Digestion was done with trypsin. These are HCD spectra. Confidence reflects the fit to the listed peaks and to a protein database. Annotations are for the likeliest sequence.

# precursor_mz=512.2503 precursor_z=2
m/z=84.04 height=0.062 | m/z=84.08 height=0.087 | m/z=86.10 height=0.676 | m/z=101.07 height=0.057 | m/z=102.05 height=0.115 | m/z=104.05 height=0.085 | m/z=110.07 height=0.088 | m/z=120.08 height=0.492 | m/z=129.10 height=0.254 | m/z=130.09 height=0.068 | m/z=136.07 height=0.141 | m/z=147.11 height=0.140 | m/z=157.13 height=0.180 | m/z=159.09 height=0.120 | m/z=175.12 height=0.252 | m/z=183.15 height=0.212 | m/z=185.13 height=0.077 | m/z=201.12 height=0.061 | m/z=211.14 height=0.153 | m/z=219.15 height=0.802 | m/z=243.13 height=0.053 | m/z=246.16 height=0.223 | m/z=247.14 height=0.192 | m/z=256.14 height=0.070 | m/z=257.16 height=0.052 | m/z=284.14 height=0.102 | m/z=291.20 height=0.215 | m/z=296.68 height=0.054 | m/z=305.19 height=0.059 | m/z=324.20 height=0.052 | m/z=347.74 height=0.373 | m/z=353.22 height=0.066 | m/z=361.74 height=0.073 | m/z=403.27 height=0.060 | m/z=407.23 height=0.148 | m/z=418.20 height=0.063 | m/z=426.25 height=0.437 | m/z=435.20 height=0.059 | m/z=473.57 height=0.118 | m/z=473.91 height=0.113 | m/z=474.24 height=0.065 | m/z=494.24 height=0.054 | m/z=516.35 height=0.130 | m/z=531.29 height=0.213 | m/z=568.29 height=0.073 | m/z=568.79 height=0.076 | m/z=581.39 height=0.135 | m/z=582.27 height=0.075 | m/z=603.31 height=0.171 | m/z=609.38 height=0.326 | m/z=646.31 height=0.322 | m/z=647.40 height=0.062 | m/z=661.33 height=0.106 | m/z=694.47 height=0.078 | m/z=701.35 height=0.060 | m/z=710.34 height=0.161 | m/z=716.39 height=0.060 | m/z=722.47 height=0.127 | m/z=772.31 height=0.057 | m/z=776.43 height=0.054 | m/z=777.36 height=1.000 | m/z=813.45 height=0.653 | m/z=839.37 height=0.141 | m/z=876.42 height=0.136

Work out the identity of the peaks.
175.12 y(1), 435.20 y(3), 582.27 y(4), 710.34 y(5), 839.37 y(6), 185.13 b(2), 157.13 a(2), 84.04 immonium E-H2O, 86.10 immonium L/I, 101.07 immonium Q, 102.05 immonium E, 104.05 immonium M, 120.08 immonium F

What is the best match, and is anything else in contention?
{"ALEQFMER": "98%"}

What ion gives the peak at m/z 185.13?
Peak m/z 185.13 -> b(2): the first 2 residues (AL), charge 1+.

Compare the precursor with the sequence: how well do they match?
From the calculated m/z, 512.2500, an error of +0.5 ppm follows.